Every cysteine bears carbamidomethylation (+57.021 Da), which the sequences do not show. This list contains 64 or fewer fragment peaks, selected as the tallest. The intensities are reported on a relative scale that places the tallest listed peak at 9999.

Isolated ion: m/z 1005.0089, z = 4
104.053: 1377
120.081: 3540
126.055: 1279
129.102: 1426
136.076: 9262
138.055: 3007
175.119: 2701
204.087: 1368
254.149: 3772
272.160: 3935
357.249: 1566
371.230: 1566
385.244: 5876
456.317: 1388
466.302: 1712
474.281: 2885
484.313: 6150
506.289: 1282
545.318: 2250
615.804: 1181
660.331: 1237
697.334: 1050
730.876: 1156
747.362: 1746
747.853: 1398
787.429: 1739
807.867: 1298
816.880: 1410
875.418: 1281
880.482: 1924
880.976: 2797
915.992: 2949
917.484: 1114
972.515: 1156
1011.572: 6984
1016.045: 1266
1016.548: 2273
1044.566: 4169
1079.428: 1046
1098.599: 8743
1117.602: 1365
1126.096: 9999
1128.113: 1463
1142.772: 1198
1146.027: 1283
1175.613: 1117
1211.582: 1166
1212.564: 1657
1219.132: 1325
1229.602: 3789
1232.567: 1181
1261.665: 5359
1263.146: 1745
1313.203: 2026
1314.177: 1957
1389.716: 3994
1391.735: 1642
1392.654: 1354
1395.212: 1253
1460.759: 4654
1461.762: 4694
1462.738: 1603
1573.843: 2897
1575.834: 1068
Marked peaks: 1011.572: y(9), 506.289: y(9)²⁺, 1098.599: y(10), 1261.665: y(11), 1389.716: y(12), 1460.759: y(13), 730.876: y(13)²⁺, 1573.843: y(14), 787.429: y(14)²⁺, 880.482: y(16)²⁺, 915.992: y(17)²⁺, 1016.045: y(19)²⁺, 1044.566: y(20)²⁺, 1126.096: y(21)²⁺, 1175.613: y(22)²⁺, 1219.132: y(23)²⁺, 1313.203: y(25)²⁺, 1211.582: y(34)³⁺, 272.160: b(3), 385.244: b(4), 484.313: b(5), 1229.602: b(12), 1392.654: b(13), 1117.602: y(21)-NH3²⁺, 254.149: b(3)-H2O, 466.302: b(5)-H2O, 1212.564: b(12)-NH3, 456.317: a(5), 104.053: M immonium, 136.076: Y immonium, 1016.548: y(19)²⁺ iso1, 1461.762: y(13) iso1
What it could be:
1. ASLLVSNQNGNMYTSSVYGSLASVLAQYSPQQ[Deamidated]LAGKRI (45%)
2. ASLLVSNQNGNMYTSSVYGSLASVLAQYSPQ[Deamidated]QLAGKRI (45%)
Source protein: Hydroxymethylglutaryl-CoA synthase, cytoplasmic (HMGCS1, Q01581) | Location: 333-370 | Protein's organism: Homo sapiens

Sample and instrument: organism=Homo sapiens. Recorded for this sample: extract: K-GG peptide immunoprecipitation; dose: 15 mg protein input. The peptide ions were fragmented by HCD.